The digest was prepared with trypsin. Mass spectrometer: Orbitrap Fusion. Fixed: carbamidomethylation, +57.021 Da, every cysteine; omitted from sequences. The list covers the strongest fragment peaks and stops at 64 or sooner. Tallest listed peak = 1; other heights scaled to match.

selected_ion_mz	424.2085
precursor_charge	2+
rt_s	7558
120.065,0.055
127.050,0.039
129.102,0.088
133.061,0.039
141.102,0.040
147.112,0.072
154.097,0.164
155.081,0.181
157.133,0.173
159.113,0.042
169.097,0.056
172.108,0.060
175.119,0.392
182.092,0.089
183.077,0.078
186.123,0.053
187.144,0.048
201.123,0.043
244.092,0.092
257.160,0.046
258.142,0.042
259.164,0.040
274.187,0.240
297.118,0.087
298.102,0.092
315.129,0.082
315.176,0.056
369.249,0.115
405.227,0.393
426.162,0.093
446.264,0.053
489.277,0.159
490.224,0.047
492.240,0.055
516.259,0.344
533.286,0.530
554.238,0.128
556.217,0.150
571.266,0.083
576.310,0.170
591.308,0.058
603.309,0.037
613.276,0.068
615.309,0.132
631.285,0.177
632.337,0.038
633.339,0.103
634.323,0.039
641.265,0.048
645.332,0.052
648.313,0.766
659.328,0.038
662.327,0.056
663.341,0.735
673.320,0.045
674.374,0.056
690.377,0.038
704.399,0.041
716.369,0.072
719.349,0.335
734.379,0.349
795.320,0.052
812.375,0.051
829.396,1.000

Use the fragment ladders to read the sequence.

The precursor m/z of 424.2085 at charge 2+ translates to a neutral mass of 846.402 Da.

y fragments, read from the C-terminus, starting with one water and one proton (19.018):
y1 175.119: +156.101 = R
y2 274.187: +99.068 = V
y3 405.227: +131.040 = M
y4 533.286: +128.059 = Q
y5 648.313: +115.027 = D
y6 719.349: +71.036 = A
From the last y ion to the intact peptide (MH+): 128.06 = Q

Record: peptide QADQMVR, matched; mass 846.402 Da, calculated.

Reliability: 99%
Fragment assignments:
| m/z | ion |
|---|---|
| 175.12 | y1+ |
| 274.19 | y2+ |
| 405.23 | y3+ |
| 533.29 | y4+ |
| 648.31 | y5+ |
| 719.35 | y6+ |
| 315.13 | b3+ |
| 257.16 | y2-NH3+ |
| 516.26 | y4-NH3+ |
| 631.29 | y5-NH3+ |
| 182.09 | b2-H2O+ |
| 183.08 | b2-NH3+ |
| 297.12 | b3-H2O+ |
| 298.10 | b3-NH3+ |
| 426.16 | b4-NH3+ |
| 556.22 | b5-H2O+ |
| 172.11 | a2+ |
| 244.09 | DQ internal |